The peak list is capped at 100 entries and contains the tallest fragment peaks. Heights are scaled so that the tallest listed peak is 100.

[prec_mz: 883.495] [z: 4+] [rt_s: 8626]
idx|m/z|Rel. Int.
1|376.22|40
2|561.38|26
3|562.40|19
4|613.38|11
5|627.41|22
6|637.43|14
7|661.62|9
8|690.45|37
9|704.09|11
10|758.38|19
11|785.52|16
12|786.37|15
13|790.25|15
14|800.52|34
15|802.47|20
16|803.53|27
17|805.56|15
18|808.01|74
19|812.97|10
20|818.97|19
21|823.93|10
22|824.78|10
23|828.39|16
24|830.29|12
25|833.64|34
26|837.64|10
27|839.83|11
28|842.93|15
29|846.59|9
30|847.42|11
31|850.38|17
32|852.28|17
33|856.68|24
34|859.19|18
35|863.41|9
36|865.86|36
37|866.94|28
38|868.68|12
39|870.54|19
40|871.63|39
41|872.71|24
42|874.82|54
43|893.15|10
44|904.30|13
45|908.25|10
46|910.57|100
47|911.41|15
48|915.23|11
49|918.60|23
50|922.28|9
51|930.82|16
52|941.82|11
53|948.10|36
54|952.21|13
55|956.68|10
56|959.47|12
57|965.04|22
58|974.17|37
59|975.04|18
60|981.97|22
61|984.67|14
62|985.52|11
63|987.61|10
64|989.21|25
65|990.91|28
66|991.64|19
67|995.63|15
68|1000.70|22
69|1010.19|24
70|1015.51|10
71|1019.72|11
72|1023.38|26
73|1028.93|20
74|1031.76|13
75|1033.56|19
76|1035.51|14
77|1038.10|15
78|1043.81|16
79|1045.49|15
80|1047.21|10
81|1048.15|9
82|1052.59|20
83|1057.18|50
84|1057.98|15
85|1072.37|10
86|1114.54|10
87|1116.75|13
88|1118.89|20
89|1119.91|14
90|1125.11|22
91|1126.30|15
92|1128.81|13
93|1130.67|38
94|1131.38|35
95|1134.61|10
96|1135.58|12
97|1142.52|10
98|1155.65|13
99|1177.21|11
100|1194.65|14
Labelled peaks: 910.57: b20^3+, 1057.18: b15^2+, 376.22: y1, 1130.67: b16^2+, 690.45: y4, 948.10: b21^3+, 833.64: b18^3+, 803.53: y5, 561.38: y3, 918.60: y6, 1000.70: b14^2+, 1033.56: y7, 785.52: y5-H2O or b10^2+, 1134.61: y8
Proposed sequence: (tmt)-STILVELINK(tmt)EETALFHTDDIENAK(tmt)
How sure: very high
Modified residues: a TMT 6/10/11-plex tag on the N-terminus, a TMT 6/10/11-plex tag on K10 and a TMT 6/10/11-plex tag on K25
Chemical formula: C149[13C]12H263N34[15N]3O50
Bond coverage: 10 of 24
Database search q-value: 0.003
Source protein: Tyrosine-protein phosphatase non-receptor type 14 (PTPN14, Q15678)
Position in protein: 265-289
Species: Homo sapiens
Precursor neutral mass: 3529.951 Da
Order not fixed by the main ion series: S1-A14, N23-A24

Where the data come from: Taxonomy: Homo sapiens. Peptides were generated by digestion with trypsin. Spectra were recorded on Orbitrap Fusion using CID fragmentation. Fragment masses are of low resolution, good to about 0.5 m/z.